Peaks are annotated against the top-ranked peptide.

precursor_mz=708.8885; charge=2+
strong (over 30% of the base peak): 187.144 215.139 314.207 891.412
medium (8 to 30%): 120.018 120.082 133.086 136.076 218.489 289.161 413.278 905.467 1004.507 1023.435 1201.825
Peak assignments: {"y2 +NR": 289.161, "y8": 891.412, "y9 +I": 1004.507, "b2 +TI": 215.139, "b3 +V": 314.207, "b4 +V": 413.278, "a2": 187.144}
Best hit: TIVVIGTITDDNR
Assignment confidence: strong
Runners-up: n/a
Elemental formula: C60H105N17O22
Monoisotopic mass: 1415.7620 Da
Precursor mass error: +0.3 ppm
Share of listed intensity explained: 70%
Bonds covered: 5 of 12
From protein: Large ribosomal subunit protein uL15/eL18 domain-containing protein (KXV57_002544, A0A8H4HIL4)
Position in protein: 78-90
Organism: Aspergillus fumigatus
Order not shown by the fragments: T1-I2, G6-D11, N12-R13

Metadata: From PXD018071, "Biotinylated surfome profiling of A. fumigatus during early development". Sample organism: Aspergillus fumigatus CEA10. Surface biotinylation, bead disruption, PBS then SDS extraction, streptavidin enrichment, trypsin/Lys-C digestion, nanoLC Q Exactive HF data-dependent MS2 (Top15), two analytical replicates. Digestion enzyme: trypsin. Instrument for these spectra: Q Exactive HF.